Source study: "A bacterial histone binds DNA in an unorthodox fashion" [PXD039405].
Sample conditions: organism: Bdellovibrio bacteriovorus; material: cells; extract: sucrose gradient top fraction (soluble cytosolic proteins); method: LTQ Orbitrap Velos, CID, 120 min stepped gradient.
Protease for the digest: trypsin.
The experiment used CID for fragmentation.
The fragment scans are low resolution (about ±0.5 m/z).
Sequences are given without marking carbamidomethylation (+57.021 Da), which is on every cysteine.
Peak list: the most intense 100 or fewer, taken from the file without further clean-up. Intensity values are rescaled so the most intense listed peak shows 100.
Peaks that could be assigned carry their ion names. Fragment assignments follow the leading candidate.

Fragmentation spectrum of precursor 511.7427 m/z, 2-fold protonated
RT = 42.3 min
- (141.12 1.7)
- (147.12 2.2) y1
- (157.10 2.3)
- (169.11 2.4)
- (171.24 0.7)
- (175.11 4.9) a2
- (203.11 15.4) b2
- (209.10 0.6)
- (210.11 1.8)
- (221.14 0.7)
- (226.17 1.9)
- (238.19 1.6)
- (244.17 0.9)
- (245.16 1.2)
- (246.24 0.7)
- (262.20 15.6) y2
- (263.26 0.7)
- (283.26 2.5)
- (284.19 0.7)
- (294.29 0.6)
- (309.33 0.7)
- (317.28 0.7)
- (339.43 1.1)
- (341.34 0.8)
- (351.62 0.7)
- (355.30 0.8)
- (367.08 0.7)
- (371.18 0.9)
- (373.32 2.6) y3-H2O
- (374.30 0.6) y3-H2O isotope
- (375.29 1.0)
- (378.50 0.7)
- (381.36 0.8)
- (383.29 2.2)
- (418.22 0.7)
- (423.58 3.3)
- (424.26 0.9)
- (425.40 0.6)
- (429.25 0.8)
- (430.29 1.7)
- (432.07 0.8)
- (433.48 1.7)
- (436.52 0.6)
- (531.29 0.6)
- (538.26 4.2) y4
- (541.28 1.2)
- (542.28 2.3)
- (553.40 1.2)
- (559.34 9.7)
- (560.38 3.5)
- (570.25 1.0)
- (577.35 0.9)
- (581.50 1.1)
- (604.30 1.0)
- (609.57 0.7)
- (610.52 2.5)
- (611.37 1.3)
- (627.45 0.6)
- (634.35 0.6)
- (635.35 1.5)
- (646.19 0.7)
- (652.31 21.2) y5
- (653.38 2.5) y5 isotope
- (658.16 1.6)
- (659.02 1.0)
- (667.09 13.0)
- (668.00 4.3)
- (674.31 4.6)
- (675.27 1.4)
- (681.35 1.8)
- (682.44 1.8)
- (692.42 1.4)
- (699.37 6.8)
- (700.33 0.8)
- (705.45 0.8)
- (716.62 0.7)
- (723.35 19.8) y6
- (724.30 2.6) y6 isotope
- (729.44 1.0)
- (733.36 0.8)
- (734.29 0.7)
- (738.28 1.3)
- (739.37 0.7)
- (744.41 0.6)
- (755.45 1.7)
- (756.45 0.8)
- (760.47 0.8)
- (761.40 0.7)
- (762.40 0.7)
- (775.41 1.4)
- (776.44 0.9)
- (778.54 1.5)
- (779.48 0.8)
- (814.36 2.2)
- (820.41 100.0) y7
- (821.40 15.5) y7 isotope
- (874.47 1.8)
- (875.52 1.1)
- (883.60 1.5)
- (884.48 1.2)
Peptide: TTPANFEDK
How sure: 99%
Other candidates: none found
Monoisotopic mass: 1021.4716 Da; Precursor mass error: -0.8 ppm; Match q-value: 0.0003; From protein: Uncharacterized protein (Bd2456, Q6MKE2); Residues: 149-157; Precursor neutral mass: 1021.471 Da; Residues the ladder does not order: F6-E7